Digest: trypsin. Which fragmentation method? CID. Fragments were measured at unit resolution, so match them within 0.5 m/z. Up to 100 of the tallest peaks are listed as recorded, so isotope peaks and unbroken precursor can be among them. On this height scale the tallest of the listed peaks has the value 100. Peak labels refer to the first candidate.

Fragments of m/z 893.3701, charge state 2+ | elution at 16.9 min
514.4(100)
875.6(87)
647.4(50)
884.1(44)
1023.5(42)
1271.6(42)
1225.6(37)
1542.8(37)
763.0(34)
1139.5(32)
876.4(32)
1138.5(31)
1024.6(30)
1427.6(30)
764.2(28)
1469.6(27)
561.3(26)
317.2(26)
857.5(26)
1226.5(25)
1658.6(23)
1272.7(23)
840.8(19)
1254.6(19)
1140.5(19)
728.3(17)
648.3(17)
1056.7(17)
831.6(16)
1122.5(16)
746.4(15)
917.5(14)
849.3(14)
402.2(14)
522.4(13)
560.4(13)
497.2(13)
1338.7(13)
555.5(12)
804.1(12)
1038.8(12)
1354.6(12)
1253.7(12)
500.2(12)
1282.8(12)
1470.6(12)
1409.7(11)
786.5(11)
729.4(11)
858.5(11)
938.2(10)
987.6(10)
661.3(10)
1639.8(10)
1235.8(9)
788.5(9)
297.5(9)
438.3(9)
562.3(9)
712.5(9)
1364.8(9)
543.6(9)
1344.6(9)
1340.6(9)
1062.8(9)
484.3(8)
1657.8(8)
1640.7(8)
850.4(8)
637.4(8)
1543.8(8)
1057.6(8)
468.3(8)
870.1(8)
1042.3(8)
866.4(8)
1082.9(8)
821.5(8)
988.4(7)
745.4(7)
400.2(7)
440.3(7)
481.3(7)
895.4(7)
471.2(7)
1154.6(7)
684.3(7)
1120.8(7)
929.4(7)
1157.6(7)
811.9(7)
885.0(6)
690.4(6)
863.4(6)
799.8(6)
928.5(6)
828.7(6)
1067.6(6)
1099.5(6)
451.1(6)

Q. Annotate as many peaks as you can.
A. 317.2 (y(3)), 560.4 (y(6)), 647.4 (y(7)), 849.3 (y(9)), 1023.5 (y(11)), 1138.5 (y(12)), 1225.6 (y(13)), 1340.6 (y(14)), 1427.6 (y(15)), 1542.8 (y(16)), 1657.8 (y(17)), 561.3 (b(5)), 648.3 (b(6)), 850.4 (b(8)), 1139.5 (b(11)), 1354.6 (b(14)), 1469.6 (b(15)), 471.2 (y(5)-18), 763.0 (y(16)-18(2+)), 884.1 (prec-18(2+)), 562.3 (b(5) M+1), 1024.6 (y(11) M+1), 1140.5 (b(11) M+1), 1470.6 (b(15) M+1), 1543.8 (y(16) M+1)

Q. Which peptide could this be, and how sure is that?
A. KDDSDSDSSSDSAGDGLK
Reliability: very high, 99%

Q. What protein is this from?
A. Uncharacterized membrane protein YrrS (yrrS, O32031), residues 106 to 123.

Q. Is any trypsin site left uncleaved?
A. The sequence shows 1: after K1.

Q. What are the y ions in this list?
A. y3, y6, y7, y9, y11, y12, y13, y14, y15, y16 and y17.